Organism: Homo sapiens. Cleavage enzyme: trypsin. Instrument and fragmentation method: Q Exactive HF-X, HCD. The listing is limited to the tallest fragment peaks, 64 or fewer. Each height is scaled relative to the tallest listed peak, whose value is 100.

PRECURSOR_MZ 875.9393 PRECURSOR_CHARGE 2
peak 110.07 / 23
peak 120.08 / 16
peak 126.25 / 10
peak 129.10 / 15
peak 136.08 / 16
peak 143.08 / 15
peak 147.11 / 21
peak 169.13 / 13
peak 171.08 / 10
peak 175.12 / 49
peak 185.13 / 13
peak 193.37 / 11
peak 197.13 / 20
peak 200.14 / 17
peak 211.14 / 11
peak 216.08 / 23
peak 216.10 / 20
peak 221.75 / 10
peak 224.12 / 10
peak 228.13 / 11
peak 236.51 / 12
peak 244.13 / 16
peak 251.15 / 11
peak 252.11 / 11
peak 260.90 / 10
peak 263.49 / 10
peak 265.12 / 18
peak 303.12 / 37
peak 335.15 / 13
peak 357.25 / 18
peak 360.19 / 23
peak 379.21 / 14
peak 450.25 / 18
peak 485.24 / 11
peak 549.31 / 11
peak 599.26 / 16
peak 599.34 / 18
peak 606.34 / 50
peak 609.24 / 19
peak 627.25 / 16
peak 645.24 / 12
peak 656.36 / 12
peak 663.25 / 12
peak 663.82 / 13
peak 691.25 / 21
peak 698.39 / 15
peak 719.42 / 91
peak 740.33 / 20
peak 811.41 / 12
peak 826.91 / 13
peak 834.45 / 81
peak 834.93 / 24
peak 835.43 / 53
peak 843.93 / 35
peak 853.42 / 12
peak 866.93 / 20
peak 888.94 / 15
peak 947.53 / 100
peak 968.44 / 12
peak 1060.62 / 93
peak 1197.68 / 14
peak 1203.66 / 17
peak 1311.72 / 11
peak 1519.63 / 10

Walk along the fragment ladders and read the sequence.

The precursor ion at m/z 875.9393 carries charge 2+, so its neutral mass is 1749.864 Da.

The y-ion series, read from the C-terminus, with a start of 19.018 (water plus a proton):
y1 175.12: +156.10 = R
y3 379.21: +204.09 = a gap that could be F + G
y4 450.25: +71.04 = A
y5 549.31: +99.06 = V
y6 606.34: +57.03 = G
y7 719.42: +113.08 = L/I
y8 834.45: +115.03 = D
y9 947.53: +113.08 = L/I
y10 1060.62: +113.09 = L/I
y11 1197.68: +137.06 = H
y12 1311.72: +114.04 = N
From the final y ion to the full peptide (MH+): 439.15 = a gap that this step does not resolve

What the steps support is [439.15 Da]NHLLDLGVA[204.09 Da]R; they leave the rest open. Each L may be isoleucine.

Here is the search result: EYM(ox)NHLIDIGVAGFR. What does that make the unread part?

439.15: EYM(ox), 439.141 by calculation
204.09: GF, 204.090 by calculation
The peptide's calculated mass is 1749.851 Da.

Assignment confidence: 0.99
Fragment matches: 947.53 is y9, 1060.62 is y10, 719.42 is y7, 834.45 is y8, 606.34 is y6, 175.12 is y1, 843.93 is parent-CH4SO^2, 110.07 is imm(H), 691.25 is b5, 740.33 is b6-CH4SO, 866.93 is parent-H2O^2, 450.25 is y4, 265.12 is a2, 599.34 is y11^2, 120.08 is imm(F), 136.08 is imm(Y), 627.25 is b5-CH4SO, 1197.68 is y11, 379.21 is y3, 811.41 is y14^2, 968.44 is b8-CH4SO, 663.25 is a5, 656.36 is y12^2, 853.42 is b7-CH4SO, 1311.72 is y12, 228.13 is GVA internal, 549.31 is y5, 252.11 is NH internal, 251.15 is HL internal, 224.12 is NH-CO internal